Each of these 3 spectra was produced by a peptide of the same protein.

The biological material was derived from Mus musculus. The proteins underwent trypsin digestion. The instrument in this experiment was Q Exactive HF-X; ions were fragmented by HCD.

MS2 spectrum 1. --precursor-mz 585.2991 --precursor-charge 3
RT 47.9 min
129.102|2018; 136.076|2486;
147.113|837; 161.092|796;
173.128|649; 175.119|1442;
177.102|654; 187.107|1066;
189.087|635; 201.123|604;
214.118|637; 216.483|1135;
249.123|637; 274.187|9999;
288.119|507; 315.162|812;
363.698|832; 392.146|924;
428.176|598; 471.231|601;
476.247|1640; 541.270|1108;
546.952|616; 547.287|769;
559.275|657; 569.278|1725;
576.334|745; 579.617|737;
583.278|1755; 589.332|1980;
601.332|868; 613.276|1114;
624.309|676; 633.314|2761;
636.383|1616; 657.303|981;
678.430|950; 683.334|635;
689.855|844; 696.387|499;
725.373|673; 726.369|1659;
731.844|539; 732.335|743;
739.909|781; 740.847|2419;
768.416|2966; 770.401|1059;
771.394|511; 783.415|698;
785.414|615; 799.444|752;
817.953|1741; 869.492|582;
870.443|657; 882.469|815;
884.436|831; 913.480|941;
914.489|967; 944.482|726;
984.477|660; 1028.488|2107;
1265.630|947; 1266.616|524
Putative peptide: DARQWLNSGHISDVR
Reliability: 90%
Fragment annotation: 274.187 (y2); 633.314 (y11-H2O²⁺); 740.847 (b13²⁺); 1028.488 (b9); 589.332 (y5); 583.278 (b10²⁺); 476.247 (y4); 175.119 (y1); 770.401 (b6); 657.303 (b5); 1265.630 (y11-H2O); 363.698 (y6²⁺); 884.436 (b7); 547.287 (y14³⁺ M+1); 732.335 (b13-NH3²⁺); 579.617 (precursor-NH3³⁺); 783.415 (y7); 984.477 (y9); 870.443 (y8); 173.128 (int IS-CO); 683.334 (b12²⁺); 546.952 (y14³⁺); 201.123 (int IS); 471.231 (b4); 731.844 (b13-H2O²⁺); 1266.616 (y11-NH3)

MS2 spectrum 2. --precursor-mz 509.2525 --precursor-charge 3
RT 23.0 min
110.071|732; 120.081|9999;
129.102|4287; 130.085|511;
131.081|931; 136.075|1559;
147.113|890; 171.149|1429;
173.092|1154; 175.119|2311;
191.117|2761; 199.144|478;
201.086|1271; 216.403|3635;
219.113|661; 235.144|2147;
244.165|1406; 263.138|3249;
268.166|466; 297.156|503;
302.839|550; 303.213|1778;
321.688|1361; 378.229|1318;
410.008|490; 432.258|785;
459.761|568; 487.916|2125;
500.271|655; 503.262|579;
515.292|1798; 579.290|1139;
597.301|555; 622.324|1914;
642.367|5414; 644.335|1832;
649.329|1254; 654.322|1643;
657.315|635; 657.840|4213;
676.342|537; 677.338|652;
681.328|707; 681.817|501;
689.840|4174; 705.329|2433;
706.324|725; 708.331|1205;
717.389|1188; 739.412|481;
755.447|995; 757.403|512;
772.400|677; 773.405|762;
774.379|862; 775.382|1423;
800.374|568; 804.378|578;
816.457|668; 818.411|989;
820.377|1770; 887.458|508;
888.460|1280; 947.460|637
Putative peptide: FADRSQLEM[Oxidation]EKR
Reliability: 99%
Fragment annotation: 120.081 (F immonium); 657.840 (y11-CH4SO²⁺); 689.840 (y11²⁺); 191.117 (a2); 705.329 (b6); 175.119 (y1); 487.916 (precursor-CH4SO³⁺); 622.324 (y10-CH4SO²⁺); 644.335 (y5-CH4SO); 515.292 (y4-CH4SO); 303.213 (y2); 654.322 (y10²⁺); 708.331 (y5); 579.290 (y4); 818.411 (b7); 432.258 (y3); 681.328 (y11-NH3²⁺); 219.113 (b2); 677.338 (a6); 947.460 (b8)

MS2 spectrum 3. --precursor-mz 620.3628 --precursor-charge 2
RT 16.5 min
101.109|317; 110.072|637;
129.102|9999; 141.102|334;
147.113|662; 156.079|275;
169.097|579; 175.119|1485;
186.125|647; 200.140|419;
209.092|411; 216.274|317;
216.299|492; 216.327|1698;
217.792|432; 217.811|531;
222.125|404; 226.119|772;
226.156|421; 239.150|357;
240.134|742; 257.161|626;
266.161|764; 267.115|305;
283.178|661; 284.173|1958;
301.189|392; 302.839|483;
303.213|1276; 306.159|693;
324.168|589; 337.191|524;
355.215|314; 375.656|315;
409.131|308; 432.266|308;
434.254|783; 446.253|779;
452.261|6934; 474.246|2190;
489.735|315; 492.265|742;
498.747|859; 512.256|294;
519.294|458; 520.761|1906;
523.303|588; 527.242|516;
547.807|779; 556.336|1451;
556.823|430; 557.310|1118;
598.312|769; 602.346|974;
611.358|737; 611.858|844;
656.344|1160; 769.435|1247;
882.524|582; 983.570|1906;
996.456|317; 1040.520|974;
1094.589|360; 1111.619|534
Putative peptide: KQTLLHSEKR
Reliability: 99%
Fragment annotation: 284.173 (b5-NH3²⁺); 983.570 (y8); 175.119 (y1); 303.213 (y2); 769.435 (y6); 656.344 (y5); 611.858 (precursor-NH3²⁺); 547.807 (y9-NH3²⁺); 240.134 (b2-NH3); 611.358 (precursor-H2O²⁺); 110.072 (H immonium); 257.161 (b2); 882.524 (y7); 1111.619 (y9); 519.294 (y4); 1094.589 (y9-NH3); 239.150 (b2-H2O); 101.109 (a1)

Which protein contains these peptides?
Protein phosphatase 1 regulatory subunit 12A (Ppp1r12a, Q9DBR7).

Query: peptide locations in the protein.
DARQWLNSGHISDVR (180-194), KQTLLHSEKR (286-295), FADRSQLEMEKR (973-984).

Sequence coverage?
The covered part amounts to 37 of 1029 residues (4%).